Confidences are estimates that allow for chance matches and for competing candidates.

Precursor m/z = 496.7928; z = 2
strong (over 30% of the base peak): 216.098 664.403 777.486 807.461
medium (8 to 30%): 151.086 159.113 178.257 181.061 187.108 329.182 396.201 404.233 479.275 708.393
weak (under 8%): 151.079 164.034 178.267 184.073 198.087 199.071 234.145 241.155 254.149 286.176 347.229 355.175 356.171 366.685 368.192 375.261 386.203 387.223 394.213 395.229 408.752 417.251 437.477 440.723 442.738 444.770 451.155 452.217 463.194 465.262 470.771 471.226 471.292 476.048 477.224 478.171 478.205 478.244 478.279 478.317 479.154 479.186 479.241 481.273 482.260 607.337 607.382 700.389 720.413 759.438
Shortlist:
1) SQLGIFISK | almost certain
Monoisotopic mass: 991.5702 Da
Share of listed intensity explained: 46%
Bond coverage: 5 of 8
From protein: PDZ domain-containing protein 11 (PDZD11, Q5EBL8)
Measured neutral mass: 991.571 Da
Stretches of unproven order: S1-Q2, I5-F6, S8-K9
Annotated peaks: [(198.087, "b2-H2O"), (199.071, "b2-NH3"), (216.098, "b2"), (234.145, "y2"), (329.182, "b3"), (347.229, "y3"), (368.192, "b4-H2O"), (386.203, "b4"), (481.273, "b5-H2O"), (482.260, "b5-NH3"), (607.382, "y5"), (664.403, "y6"), (759.438, "b7"), (777.486, "y7")]

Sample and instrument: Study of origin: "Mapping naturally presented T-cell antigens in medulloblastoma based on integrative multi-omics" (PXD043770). The sample material stems from Homo sapiens. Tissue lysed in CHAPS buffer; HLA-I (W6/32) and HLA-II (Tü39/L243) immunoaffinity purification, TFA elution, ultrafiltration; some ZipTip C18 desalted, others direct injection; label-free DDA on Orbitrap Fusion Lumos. Sample details: material: brain tumor tissue; clinical group: medulloblastoma; extract: HLA class I immunoprecipitation (W6/32). No protease step here; the peptides were measured undigested. Instrument = Orbitrap Fusion Lumos; fragmentation = CID.